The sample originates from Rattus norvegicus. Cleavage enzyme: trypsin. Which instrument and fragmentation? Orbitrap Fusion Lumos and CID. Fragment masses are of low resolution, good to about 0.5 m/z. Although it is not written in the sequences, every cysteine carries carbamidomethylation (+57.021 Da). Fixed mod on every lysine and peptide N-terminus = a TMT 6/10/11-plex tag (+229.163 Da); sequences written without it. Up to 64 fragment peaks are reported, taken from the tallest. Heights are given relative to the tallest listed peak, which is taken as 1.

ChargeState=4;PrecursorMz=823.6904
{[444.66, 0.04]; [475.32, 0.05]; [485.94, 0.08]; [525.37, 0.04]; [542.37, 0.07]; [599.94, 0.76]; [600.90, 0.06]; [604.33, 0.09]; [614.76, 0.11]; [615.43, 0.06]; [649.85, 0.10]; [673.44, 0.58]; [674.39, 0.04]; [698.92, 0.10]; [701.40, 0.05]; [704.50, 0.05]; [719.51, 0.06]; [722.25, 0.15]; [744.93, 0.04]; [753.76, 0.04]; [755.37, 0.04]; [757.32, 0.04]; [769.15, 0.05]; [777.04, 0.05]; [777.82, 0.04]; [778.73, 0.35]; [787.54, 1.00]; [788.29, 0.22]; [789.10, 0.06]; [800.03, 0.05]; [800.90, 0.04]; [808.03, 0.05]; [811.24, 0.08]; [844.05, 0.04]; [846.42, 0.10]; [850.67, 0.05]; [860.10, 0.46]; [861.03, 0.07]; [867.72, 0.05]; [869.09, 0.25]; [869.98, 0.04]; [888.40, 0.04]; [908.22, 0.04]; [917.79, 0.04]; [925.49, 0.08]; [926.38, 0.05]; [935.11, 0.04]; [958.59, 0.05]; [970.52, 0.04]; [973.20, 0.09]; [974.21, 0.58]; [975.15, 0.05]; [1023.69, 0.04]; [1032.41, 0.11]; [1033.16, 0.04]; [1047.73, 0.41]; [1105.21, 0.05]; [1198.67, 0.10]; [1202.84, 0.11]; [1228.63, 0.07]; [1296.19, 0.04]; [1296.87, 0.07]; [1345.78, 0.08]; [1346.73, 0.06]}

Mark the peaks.
475.32: y2 +VK, 604.33: y3 +E, 888.40: y5 +FH, 1228.63: y8 +PQD, 614.76: y8^2+, 787.54: y11^2+ +PTF, 869.09: y12^2+ +Y, 925.49: y13^2+ +L, 974.21: y14^2+ +P, 649.85: y14^3+, 1047.73: y15^2+ +F, 698.92: y15^3+, 1105.21: y16^2+ +D, 1296.19: y20^2+, 701.40: b4, 970.52: b7 +GIV, 1198.67: b9 +LD, 599.94: b9^2+, 1345.78: b10 +F, 673.44: b10^2+, 722.25: b11^2+ +P, 778.73: b12^2+ +L, 860.10: b13^2+ +Y, 1032.41: b16^2+ +PTF, 1202.84: b19^2+ +PQD, 973.20: b23^3+, 1346.73: b10 isotope

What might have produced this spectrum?
RAEDGIVLDFPLYPTFPQDFHEVK - 99%

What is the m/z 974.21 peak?
You are looking at y14^2+ at m/z 974.21, which corresponds to the last 14 residues (PLYPTFPQDFHEVK), charge 2+.